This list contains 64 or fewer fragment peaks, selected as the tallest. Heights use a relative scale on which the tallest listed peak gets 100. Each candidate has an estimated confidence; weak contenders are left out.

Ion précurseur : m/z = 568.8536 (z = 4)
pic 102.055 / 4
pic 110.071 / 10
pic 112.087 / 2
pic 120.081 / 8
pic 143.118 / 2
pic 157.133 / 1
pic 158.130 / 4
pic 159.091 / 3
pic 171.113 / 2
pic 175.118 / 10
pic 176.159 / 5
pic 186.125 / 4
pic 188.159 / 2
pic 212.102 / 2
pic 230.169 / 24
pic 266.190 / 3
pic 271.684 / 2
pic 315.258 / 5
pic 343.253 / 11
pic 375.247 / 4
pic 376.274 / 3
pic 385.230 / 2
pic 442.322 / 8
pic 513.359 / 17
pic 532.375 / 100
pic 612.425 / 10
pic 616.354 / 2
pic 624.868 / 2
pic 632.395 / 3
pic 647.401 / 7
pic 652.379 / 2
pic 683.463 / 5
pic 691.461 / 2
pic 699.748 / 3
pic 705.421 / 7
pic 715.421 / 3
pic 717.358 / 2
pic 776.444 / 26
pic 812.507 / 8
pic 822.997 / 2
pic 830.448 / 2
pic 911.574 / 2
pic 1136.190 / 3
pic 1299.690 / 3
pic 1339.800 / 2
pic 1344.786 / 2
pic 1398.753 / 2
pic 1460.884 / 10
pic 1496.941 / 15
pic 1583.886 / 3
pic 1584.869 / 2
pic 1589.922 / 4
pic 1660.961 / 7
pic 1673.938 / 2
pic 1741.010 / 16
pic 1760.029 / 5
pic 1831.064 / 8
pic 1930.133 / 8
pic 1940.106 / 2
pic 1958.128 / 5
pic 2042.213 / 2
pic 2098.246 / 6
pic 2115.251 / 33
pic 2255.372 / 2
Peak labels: 532.38 [y2+]; 776.44 [y4+]; 230.17 [cleaved tag]; 513.36 [b3+]; 1741.01 [b12+]; 1496.94 [b10+]; 343.25 [b1+]; 175.12 [y1+]; 1460.88 [y8+]; 612.43 [b4+]; 442.32 [b2+]; 1930.13 [y13+]; 1831.06 [y12+]; 812.51 [b6+]; 647.40 [y3+]; 1660.96 [y10+]; 683.46 [b5+]; 315.26 [a1+]; 1760.03 [y11+]; 102.06 [imm E]; 1589.92 [y9+]; 715.42 [int. LK(tmt)DE]; 143.12 [int. VA-CO]; 616.35 [y6-NH3++]; 112.09 [imm R-NH3]; 1344.79 [y7-NH3+]; 624.87 [y6++]; 171.11 [int. VA]; 691.46 [b9++]; 717.36 [int. K(tmt)DED]; 911.57 [b7+]
First choice: (tmt)-LVAVAEVLK(tmt)DEDK(tmt)R 0.99
Modified residues: a TMT 6/10/11-plex tag on the N-terminus, a TMT 6/10/11-plex tag on K9 and a TMT 6/10/11-plex tag on K13
Molecular formula: C93[13C]12H181N22[15N]3O29
Mass error: +3.6 ppm
Matched intensity: 71%
Backbone bonds with an ion: 13 of 13
Residues whose order the peaks leave open: none

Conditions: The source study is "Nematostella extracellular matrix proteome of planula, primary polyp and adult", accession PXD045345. Derived from Nematostella vectensis. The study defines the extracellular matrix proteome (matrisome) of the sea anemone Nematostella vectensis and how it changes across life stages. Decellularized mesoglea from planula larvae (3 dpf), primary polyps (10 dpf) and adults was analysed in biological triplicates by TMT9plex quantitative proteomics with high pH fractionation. The proteins were cleaved with trypsin. Data were collected on Q Exactive.